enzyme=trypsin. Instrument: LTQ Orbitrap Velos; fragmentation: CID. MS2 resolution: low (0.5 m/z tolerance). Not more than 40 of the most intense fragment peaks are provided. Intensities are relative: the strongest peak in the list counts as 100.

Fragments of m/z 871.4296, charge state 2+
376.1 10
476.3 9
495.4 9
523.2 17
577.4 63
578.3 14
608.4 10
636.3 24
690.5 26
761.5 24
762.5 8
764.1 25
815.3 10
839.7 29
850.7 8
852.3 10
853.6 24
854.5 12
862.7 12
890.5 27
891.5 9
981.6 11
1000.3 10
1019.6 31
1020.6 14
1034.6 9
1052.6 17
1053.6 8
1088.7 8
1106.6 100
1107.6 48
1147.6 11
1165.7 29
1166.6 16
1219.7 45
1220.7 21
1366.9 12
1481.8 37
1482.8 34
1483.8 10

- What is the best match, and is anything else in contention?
  IM(ox)DFLSEEAITTDLK
Confidence: 0.99

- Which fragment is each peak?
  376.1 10 b3
476.3 9 y4
495.4 9 a4
523.2 17 b4
577.4 63 y5
578.3 14 y5 13C
608.4 10 a5
636.3 24 b5
690.5 26 y6
761.5 24 y7
762.5 8 y7 13C
764.1 25 ?
815.3 10 y14²⁺
839.7 29 ?
850.7 8 ?
852.3 10 b7
853.6 24 ?
854.5 12 ?
862.7 12 p-H2O²⁺
890.5 27 y8
891.5 9 y8 13C
981.6 11 b8
1000.3 10 ?
1019.6 31 y9
1020.6 14 y9 13C
1034.6 9 b9-H2O
1052.6 17 b9
1053.6 8 b9 13C
1088.7 8 y10-H2O
1106.6 100 y10
1107.6 48 y10 13C
1147.6 11 b10-H2O
1165.7 29 b10
1166.6 16 b10 13C
1219.7 45 y11
1220.7 21 y11 13C
1366.9 12 y12
1481.8 37 y13
1482.8 34 ?
1483.8 10 ?

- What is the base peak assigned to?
  mz=1106.6; ion=y10; description=the last 10 residues (SEEAITTDLK), charge 1+

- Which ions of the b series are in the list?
  b3, b4, b5, b7, b8, b9 and b10.

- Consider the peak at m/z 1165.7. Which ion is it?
  m/z 1165.7: b10, the first 10 residues (IMDFLSEEAI), charge 1+.

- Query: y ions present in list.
  y4, y5, y6, y7, y8, y9, y10, y11, y12, y13 and y14.